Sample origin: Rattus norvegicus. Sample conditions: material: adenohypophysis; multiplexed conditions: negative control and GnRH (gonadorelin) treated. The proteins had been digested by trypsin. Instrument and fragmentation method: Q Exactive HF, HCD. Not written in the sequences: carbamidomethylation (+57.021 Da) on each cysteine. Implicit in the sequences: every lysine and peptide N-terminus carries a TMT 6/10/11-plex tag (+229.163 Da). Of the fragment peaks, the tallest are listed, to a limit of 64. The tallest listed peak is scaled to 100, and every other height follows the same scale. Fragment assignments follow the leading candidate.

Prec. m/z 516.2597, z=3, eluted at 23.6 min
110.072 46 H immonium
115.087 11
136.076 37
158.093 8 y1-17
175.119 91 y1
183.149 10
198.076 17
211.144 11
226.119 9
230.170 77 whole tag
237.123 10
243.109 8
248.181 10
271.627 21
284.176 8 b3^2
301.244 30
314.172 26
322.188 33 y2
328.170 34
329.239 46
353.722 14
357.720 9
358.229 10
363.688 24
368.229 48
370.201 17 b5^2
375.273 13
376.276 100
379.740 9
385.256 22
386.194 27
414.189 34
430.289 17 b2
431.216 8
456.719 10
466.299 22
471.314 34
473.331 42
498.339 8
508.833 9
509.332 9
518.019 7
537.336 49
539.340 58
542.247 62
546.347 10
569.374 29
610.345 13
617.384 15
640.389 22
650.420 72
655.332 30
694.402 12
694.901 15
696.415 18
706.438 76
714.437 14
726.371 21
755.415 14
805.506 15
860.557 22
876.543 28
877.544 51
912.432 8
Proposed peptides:
#1 SIHGDFSHDFR (about even, 60%)